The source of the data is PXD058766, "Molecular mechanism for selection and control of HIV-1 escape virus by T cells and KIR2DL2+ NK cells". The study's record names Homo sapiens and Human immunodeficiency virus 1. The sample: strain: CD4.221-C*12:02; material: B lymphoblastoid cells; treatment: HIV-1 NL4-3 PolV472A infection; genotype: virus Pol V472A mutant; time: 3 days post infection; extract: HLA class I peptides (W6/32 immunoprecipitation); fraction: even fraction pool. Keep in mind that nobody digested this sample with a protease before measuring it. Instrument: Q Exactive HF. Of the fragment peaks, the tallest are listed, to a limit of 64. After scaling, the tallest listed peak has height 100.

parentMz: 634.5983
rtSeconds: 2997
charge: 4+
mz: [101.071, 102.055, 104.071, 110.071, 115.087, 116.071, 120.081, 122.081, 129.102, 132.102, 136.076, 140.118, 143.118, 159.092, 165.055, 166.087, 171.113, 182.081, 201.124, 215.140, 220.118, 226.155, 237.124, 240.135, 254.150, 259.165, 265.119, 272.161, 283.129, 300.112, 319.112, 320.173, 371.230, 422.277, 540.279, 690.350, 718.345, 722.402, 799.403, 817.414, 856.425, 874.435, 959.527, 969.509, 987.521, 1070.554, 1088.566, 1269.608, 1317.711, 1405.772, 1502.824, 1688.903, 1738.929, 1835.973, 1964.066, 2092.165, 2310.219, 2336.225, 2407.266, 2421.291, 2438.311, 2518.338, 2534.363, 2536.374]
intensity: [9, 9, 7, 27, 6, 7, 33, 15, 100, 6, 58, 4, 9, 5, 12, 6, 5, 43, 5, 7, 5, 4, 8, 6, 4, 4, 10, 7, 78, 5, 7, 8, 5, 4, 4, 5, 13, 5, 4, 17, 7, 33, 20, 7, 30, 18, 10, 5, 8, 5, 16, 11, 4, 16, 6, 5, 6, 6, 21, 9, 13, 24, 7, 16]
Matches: {"KADEKKFWGKYLYEIARRHP": "good"}
Modified residues: none | Formula: C119H179N33O29 | Precursor mass error: +3.7 ppm | Intensity explained: 26% | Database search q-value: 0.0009 | Protein's organism: Bos taurus
Peak identities: 136.076 is imm(Y) | 120.081 is imm(F) | 110.071 is imm(H) | 2407.266 is y19 | 1502.824 is y12 | 1835.973 is y14 | 1688.903 is y13 | 102.055 is imm(E) | 1317.711 is y10 | 116.071 is y1 | 2336.225 is y18 | 1964.066 is y15 | 2092.165 is y16 | 159.092 is imm(W)